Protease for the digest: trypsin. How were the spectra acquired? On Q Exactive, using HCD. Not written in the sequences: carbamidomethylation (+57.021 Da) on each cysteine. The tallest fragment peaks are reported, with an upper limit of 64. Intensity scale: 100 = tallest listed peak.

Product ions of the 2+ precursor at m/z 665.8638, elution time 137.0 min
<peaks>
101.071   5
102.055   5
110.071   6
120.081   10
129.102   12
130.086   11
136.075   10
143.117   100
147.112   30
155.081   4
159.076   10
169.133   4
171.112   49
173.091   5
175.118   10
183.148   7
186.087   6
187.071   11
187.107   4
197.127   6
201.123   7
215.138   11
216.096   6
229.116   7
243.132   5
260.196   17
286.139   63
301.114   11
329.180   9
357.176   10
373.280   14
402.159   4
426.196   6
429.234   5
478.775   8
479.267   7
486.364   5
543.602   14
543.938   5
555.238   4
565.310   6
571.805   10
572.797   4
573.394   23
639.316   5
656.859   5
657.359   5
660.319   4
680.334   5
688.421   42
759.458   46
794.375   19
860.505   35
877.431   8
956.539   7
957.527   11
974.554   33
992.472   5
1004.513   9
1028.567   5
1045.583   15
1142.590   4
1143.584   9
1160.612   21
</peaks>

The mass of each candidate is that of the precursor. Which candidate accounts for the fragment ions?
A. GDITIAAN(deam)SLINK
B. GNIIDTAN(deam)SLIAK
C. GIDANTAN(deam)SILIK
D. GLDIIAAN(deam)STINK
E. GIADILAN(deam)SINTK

C. Count the b and y ions that match: 3 for A, 1 for B, 14 for C, 5 for D and 5 for E.

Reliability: firm, 99%
Peak labels: 129.10 [y1-H2O], 130.09 [y1-NH3], 143.12 [a2], 147.11 [y1], 155.08 [int TA-H2O], 159.08 [int DA-CO], 171.11 [b2], 173.09 [int TA], 186.09 [int AN], 187.07 [int DA], 201.12 [int SI], 216.10 [int NT], 229.12 [int ID], 260.20 [y2], 286.14 [b3], 301.11 [int DAN], 329.18 [a4], 357.18 [b4], 373.28 [y3], 402.16 [int DANT], 429.23 [int N(deam)SIL], 478.78 [y9-H2O 2+], 479.27 [y9-NH3 2+], 486.36 [y4], 555.24 [b6-NH3], 571.81 [y11-H2O 2+], 573.39 [y5], 656.86 [parent-H2O 2+], 657.36 [parent-H2O 2+ isotope], 688.42 [y6], 759.46 [y7], 860.51 [y8], 956.54 [y9-H2O], 957.53 [y9-NH3], 974.55 [y9], 1028.57 [y10-NH3], 1045.58 [y10], 1143.58 [y11-NH3], 1160.61 [y11]